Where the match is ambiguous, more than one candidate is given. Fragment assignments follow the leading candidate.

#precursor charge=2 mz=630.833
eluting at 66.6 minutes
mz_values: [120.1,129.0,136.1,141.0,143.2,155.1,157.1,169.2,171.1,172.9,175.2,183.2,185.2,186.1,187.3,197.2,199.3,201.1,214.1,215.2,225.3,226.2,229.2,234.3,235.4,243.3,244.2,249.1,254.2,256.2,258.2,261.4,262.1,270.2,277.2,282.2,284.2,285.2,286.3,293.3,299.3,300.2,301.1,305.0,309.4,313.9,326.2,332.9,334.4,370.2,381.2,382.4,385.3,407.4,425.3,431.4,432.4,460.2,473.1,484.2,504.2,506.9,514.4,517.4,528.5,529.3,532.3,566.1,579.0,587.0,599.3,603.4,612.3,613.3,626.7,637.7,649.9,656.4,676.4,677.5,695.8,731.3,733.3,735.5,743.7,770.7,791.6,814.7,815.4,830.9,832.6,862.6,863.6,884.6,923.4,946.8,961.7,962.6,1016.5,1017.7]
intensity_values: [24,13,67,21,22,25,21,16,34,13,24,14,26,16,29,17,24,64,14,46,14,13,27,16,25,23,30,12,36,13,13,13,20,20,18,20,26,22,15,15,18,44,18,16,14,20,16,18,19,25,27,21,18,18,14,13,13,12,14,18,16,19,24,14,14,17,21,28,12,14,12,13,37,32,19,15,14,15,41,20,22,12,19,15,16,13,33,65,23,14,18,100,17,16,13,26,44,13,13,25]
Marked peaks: 175.2 is y(1), 529.3 is y(5), 676.4 is y(6), 791.6 is y(7), 862.6 is y(8), 961.7 is y(9), 201.1 is b(2), 300.2 is b(3), 183.2 is b(2)-H2O, 282.2 is b(3)-H2O, 120.1 is Imm-F, 677.5 is y(6) iso1, 863.6 is y(8) iso1, 962.6 is y(9) iso1
Putative peptide: EAVVADFPGVTR
Estimated confidence: 99%
Formula: C56H89N15O18; Theoretical neutral mass: 1259.6510 Da; Share of listed intensity explained: 22%; Backbone bonds with an ion: 7 of 11; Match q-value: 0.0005; Observed mass: 1259.651 Da; Order not shown by the fragments: E1-A2, P8-T11

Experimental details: Cleaved with trypsin. Fragmentation type: HCD. Fragments were measured at unit resolution, so match them within 0.5 m/z.